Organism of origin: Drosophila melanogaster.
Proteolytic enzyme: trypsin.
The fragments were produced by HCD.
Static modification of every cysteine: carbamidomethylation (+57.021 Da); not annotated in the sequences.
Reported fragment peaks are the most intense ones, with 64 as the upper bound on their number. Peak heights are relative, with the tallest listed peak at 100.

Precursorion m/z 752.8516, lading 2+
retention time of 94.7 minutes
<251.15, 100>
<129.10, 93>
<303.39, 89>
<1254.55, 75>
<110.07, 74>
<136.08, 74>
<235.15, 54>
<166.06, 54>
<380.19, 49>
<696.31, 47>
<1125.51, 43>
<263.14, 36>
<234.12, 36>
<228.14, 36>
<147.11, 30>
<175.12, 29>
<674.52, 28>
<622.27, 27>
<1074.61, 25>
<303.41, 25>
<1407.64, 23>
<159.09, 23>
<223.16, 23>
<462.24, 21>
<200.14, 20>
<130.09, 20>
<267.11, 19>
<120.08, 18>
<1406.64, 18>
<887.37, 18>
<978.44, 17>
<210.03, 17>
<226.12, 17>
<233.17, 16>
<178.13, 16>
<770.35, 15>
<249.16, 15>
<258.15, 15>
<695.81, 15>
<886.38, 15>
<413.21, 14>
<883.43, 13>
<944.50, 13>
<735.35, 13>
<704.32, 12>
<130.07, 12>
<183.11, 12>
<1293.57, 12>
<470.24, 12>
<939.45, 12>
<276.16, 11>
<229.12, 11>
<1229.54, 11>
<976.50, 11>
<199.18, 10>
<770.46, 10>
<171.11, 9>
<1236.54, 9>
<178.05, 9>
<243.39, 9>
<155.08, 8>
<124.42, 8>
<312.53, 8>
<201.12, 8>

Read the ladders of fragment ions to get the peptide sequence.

A neutral mass of 1503.689 Da follows from the precursor at m/z 752.8516 with charge 2+.

y ions, from the C-terminus, starting at water plus a proton (19.018):
y1 147.11: +128.09 = K
y2 276.16: +129.05 = E
y3 462.24: +186.08 = W
y4 622.27: +160.03 = C(+57.02)
y5 735.35: +113.08 = L/I
y7 978.44: +243.09 = a gap that fits D + Q, or E + N, or G + W (order open)
y8 1125.51: +147.07 = F
y9 1254.55: +129.04 = E
MH+ exceeds the last y ion by 250.15, corresponding to a gap that fits H + L/I (order open)

Series: b; read from: N-terminus; start: a proton (1.007):
b2 251.15: +250.14 = a gap that fits H + L/I (order open)
b3 380.19: +129.04 = E
b 770.35: +390.16 = a gap, not read here
b 883.43: +113.08 = L/I
b 1229.54: +346.11 = a gap that fits C(+57.02) + W (order open)
(MH+ - H2O) less the final b ion: 257.15 = a gap that fits E + K, or R + T (order open)

These steps get as far as [250.14 Da]EF[243.09 Da]LCWEK, leaving the gaps open. Mass does not tell L from I, so L stands for either.

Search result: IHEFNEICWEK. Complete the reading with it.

IH accounts for the 250.14 gap (calc. 250.143).
NE accounts for the 243.09 gap (calc. 243.086).
Total: 1503.682 Da calculated, 1503.689 Da from the precursor.

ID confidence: very strong
Peak labels: 147.11 (y1), 276.16 (y2), 462.24 (y3), 622.27 (y4), 735.35 (y5), 978.44 (y7), 1125.51 (y8), 1254.55 (y9), 696.31 (y10^2), 251.15 (b2), 380.19 (b3), 770.35 (b6), 883.43 (b7), 1229.54 (b9), 129.10 (y1-H2O), 130.09 (y1-NH3), 258.15 (y2-H2O), 1236.54 (y9-H2O), 223.16 (a2), 110.07 (imm H), 120.08 (imm F), 159.09 (imm W)